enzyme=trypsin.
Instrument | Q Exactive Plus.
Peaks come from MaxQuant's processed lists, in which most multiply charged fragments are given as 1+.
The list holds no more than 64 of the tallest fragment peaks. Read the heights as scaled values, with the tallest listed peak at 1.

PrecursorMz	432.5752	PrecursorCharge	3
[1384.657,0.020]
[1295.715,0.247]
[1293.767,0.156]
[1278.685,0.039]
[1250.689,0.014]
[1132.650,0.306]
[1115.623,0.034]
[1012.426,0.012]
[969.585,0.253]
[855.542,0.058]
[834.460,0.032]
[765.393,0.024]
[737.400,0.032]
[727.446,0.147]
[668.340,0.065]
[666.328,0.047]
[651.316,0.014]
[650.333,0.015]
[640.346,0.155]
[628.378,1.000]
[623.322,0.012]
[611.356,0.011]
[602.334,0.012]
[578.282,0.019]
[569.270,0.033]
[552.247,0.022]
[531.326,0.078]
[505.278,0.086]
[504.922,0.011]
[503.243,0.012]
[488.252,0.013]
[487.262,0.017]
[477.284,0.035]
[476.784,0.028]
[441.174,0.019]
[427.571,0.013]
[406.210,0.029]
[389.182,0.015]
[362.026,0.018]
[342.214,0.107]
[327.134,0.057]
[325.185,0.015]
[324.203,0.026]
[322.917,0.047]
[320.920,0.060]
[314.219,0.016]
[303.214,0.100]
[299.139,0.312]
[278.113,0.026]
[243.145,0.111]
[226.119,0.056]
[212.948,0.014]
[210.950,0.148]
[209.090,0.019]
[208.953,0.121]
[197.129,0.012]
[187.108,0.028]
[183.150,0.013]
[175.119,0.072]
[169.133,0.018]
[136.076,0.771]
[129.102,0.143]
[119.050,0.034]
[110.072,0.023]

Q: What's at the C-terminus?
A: Residue: arginine (R).

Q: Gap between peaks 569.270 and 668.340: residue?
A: Spacing 99.070 -> valine (V), residue mass 99.068.

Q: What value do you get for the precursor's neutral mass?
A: It is 1294.704 Da, since (m/z − 1.00728) × 3 gives that value.

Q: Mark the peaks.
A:
ion	m/z
y1 +R	175.12
y2 +K	303.21
y4 +VE	531.33
y5 +P	628.38
y6 +V	727.45
y7 +K	855.54
y8 +N	969.59
y9 +Y	1132.65
b2 +YY	327.13
b3 +N	441.17
b4 +K	569.27
b5 +V	668.34
b6 +P	765.39
y5-NH3	611.36
y8-NH3 2+	476.78
y9-NH3	1115.62
b4-NH3	552.25
b5-H2O	650.33
b5-NH3	651.32
b8-H2O 2+	488.25
a2	299.14
a5	640.35
a6	737.40
parent	1295.72
internal VP-CO	169.13
internal VP	197.13
internal NK	243.15
internal YN	278.11
internal NKV	342.21
internal YNK	406.21
internal YNKV	505.28
imm. Y	136.08

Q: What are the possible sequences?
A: YYNKVPVEKR (0.99)